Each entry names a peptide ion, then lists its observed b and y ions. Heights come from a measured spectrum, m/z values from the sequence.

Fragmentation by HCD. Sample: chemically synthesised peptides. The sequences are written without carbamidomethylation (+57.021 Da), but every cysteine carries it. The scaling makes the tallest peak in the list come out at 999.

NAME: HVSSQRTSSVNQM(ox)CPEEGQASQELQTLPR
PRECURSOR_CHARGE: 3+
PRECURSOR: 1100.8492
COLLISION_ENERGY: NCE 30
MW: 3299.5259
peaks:
(175.119,235) y1
(237.135,999) b2
(272.172,679) y2
(486.303,335) y4
(656.324,606) b12++
(727.446,235) y6
(809.857,260) b14++
(856.489,235) y7
(922.904,396) b16++
(984.547,327) y8
(1069.538,388) b10
(1071.579,919) y9
(1142.616,523) y10
(1183.581,370) b11
(1327.696,859) y12
(1456.739,259) y13
(1458.675,277) b13
(1532.707,313) y27++
(1682.834,422) y15
END

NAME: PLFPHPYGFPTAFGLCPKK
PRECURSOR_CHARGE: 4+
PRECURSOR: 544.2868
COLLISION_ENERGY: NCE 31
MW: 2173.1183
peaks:
(147.113,345) y1
(211.144,443) b2
(266.649,60) y4++
(351.702,109) y6++
(358.213,89) b3
(372.261,514) y3
(425.236,462) y7++
(455.235,155) b8++
(460.755,90) y8++
(528.274,190) y14+++
(528.769,630) b9++
(532.291,291) y4
(559.805,147) y10++
(592.324,191) b5
(606.312,132) y16+++
(627.819,129) b11++
(645.375,222) y5
(655.334,122) y17+++
(661.850,81) y12++
(663.338,173) b12++
(702.397,999) y6
(791.908,93) y14++
(849.465,536) y7
(920.502,196) y8
(1056.530,214) b9
END

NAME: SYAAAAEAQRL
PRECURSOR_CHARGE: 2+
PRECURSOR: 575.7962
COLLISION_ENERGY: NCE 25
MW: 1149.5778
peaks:
(132.102,3) y1
(251.103,775) b2
(288.203,129) y2
(322.140,856) b3
(344.193,6) y6++
(379.711,46) y7++
(393.177,414) b4
(415.230,39) y8++
(416.262,161) y3
(450.749,146) y9++
(464.214,290) b5
(487.299,354) y4
(510.249,131) b10++
(532.280,30) y10++
(535.251,109) b6
(616.341,555) y5
(664.294,70) b7
(687.378,999) y6
(735.331,33) b8
(758.416,889) y7
(829.453,624) y8
(863.389,20) b9
(900.490,740) y9
(1019.490,11) b10
END

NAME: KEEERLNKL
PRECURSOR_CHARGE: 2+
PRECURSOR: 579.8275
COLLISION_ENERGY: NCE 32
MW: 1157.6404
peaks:
(132.102,26) y1
(258.145,39) b2
(260.197,98) y2
(387.187,38) b3
(393.211,45) b6++
(514.280,563) b8++
(515.780,83) y8++
(643.425,70) y5
(672.331,63) b5
(772.468,209) y6
(785.415,74) b6
(899.458,521) b7
(901.510,609) y7
(1030.553,999) y8
END

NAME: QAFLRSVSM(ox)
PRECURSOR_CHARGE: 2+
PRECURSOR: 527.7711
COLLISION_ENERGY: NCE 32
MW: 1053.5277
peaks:
(166.053,940) y1
(200.103,170) b2
(253.085,815) y2
(347.171,116) b3
(428.223,33) y7++
(445.248,92) b8++
(595.287,405) y5
(616.357,25) b5
(703.389,30) b6
(708.371,406) y6
(802.457,125) b7
(855.439,999) y7
(889.489,130) b8
(926.476,225) y8
END

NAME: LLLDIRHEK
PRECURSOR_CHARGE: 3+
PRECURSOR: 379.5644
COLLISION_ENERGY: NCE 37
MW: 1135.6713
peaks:
(147.113,400) y1
(227.175,282) b2
(276.155,146) y2
(285.161,20) y4++
(341.703,580) y5++
(399.217,172) y6++
(413.214,370) y3
(455.286,62) b4
(455.759,158) y7++
(512.301,32) y8++
(569.315,254) y4
(682.399,999) y5
(797.426,970) y6
(910.510,188) y7
END

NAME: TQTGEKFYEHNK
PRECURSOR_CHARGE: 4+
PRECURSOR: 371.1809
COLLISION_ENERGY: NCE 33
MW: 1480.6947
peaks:
(131.081,166) y2++
(147.113,372) y1
(199.611,173) y3++
(230.114,295) b2
(261.156,999) y2
(264.132,39) y4++
(345.664,231) y5++
(384.521,111) y9+++
(398.215,931) y3
(418.203,113) y10+++
(419.198,239) y6++
(483.246,274) y7++
(527.257,674) y4
(547.767,56) y8++
(576.278,292) y9++
(690.321,787) y5
(792.389,37) b7
(837.389,673) y6
END